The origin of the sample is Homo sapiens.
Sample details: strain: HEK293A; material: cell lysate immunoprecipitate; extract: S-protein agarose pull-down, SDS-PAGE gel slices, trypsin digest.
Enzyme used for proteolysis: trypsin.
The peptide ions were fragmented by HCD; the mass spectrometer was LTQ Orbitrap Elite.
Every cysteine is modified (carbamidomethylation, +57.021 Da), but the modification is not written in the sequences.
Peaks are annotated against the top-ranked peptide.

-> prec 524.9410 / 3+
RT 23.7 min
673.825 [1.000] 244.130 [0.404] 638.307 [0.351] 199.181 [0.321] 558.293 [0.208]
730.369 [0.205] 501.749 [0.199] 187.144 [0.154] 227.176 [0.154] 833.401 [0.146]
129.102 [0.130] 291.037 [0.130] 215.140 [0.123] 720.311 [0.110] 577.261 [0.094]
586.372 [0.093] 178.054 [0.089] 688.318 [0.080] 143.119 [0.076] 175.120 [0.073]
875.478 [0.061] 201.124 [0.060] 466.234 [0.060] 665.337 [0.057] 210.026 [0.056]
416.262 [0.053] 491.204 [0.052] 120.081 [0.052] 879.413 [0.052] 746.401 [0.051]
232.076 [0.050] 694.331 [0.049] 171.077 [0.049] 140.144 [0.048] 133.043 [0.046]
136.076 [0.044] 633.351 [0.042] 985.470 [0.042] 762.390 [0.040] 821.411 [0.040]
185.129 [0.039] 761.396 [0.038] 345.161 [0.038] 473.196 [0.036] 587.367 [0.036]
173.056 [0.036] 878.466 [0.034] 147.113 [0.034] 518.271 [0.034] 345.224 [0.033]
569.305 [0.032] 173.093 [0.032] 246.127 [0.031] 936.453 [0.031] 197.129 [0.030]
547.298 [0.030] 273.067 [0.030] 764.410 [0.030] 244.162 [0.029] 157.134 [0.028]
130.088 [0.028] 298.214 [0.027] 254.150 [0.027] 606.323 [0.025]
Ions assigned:
m/z 175.120: y1
m/z 466.234: y8++
m/z 501.749: y9++
m/z 558.293: y10++
m/z 638.307: y11++
m/z 673.825: y12++
m/z 730.369: y13++
m/z 227.176: b2
m/z 298.214: b3
m/z 985.470: y9-NH3
m/z 199.181: a2
m/z 157.134: internal LA-CO
m/z 185.129: internal LA
m/z 232.076: internal AC
m/z 345.161: internal LAC
m/z 133.043: immonium C(cam)
Peptide candidates:
1) LLACIASR(+14.02)PGQCGR, probability 40%
Precursor neutral mass: 1571.801 Da